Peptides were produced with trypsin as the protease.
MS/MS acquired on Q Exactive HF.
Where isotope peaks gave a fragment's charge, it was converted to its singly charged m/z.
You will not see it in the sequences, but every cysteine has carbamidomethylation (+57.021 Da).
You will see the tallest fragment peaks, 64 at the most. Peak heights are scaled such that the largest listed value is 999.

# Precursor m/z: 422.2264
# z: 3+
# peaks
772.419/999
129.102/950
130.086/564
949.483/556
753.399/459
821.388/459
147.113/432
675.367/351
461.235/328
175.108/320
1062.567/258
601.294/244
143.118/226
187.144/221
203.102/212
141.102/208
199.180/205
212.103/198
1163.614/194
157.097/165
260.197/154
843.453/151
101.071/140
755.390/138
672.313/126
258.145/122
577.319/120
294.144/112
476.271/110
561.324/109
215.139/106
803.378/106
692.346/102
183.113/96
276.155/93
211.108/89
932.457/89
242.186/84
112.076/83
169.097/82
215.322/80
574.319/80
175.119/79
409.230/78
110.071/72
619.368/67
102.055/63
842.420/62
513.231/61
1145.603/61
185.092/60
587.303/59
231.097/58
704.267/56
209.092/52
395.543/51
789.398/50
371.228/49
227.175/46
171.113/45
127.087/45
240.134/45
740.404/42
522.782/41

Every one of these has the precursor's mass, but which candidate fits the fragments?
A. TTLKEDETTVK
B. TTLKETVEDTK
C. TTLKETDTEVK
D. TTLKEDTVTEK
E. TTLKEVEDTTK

Candidate D.

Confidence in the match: high
Peak annotations:
  102.055 Imm-E
  129.102 y1-H2O
  130.086 y1-NH3
  147.113 y1
  175.108 a2
  185.092 b2-H2O
  203.102 b2
  258.145 y2-H2O
  276.155 y2
  371.228 int(LKE)
  476.271 y4
  522.782 y9-H2O++
  577.319 y5
  692.346 y6
  789.398 b7
  803.378 y7-H2O
  821.388 y7
  932.457 y8-NH3
  949.483 y8
  1062.567 y9
  1145.603 y10-H2O
  1163.614 y10